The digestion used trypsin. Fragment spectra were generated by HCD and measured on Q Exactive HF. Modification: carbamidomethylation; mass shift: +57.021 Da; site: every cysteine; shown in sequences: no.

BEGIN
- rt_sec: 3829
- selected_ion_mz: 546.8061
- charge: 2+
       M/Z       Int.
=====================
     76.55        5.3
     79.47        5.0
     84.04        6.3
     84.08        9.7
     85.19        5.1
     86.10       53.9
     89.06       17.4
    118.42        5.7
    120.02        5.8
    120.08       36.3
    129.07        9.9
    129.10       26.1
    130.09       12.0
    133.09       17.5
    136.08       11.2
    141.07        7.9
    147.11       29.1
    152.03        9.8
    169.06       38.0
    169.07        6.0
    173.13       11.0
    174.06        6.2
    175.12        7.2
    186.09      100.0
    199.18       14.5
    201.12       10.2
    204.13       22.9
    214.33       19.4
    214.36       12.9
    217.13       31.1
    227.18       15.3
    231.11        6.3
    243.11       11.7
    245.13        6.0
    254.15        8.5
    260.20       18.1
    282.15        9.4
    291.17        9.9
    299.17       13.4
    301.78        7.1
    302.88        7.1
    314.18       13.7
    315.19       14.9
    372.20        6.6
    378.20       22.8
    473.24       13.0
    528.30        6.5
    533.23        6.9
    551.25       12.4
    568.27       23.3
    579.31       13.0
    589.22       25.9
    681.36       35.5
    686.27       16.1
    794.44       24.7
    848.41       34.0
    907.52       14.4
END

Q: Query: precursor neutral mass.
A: Using (m/z − 1.00728) × 2, the mass is 1091.598 Da.

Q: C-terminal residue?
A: Lysine (K)

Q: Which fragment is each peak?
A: 147.11 = y1 +K, 291.17 = y3 +GS, 378.20 = y4 +S, 568.27 = y5 +W(kyn), 681.36 = y6 +L, 794.44 = y7 +L, 907.52 = y8 +I, 186.09 = b2 +GQ, 299.17 = b3 +I, 129.10 = y1-H2O, 130.09 = y1-NH3, 551.25 = y5-NH3, 169.06 = b2-NH3, 282.15 = b3-NH3, 199.18 = internal IL-CO, 227.18 = internal IL, 84.04 = imm(Q-NH3), 84.08 = imm(K-NH3), 86.10 = imm(L/I)

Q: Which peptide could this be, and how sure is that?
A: GQILLW(kyn)SGSK [probable, 90%]